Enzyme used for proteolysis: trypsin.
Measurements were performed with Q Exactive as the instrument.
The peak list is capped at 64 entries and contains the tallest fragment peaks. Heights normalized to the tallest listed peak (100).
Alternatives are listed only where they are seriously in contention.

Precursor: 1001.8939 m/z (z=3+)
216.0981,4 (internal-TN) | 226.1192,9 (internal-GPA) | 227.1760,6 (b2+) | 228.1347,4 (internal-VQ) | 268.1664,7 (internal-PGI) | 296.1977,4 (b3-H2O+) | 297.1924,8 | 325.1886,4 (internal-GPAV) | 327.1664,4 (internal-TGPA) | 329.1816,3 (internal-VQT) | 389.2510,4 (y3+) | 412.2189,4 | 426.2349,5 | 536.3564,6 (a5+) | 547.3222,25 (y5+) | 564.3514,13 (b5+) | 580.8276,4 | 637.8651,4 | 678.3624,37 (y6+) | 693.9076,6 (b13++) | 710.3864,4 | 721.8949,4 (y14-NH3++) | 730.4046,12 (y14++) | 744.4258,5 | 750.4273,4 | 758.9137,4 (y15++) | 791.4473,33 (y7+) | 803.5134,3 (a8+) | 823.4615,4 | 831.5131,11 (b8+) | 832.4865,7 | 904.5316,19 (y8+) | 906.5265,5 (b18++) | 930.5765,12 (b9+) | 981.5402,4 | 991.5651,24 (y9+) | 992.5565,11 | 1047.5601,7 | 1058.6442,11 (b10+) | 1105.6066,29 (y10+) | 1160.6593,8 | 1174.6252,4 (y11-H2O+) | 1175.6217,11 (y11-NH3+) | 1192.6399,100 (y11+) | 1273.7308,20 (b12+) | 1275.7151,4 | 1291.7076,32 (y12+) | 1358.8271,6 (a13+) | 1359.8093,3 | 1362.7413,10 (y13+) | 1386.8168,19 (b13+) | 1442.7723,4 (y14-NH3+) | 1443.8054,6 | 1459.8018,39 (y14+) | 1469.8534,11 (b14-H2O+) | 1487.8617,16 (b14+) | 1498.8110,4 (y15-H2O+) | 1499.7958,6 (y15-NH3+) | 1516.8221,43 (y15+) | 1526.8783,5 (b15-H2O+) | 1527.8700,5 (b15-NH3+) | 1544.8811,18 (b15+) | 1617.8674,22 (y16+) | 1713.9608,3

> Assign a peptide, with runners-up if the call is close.
IISIHPGIVQTNLTGPAVSNSLIMGTLTR
Est. probability: 0.99

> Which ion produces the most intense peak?
Assignment for m/z 1192.6399: y11+, i.e. the last 11 residues (SNSLIMGTLTR), charge 1+.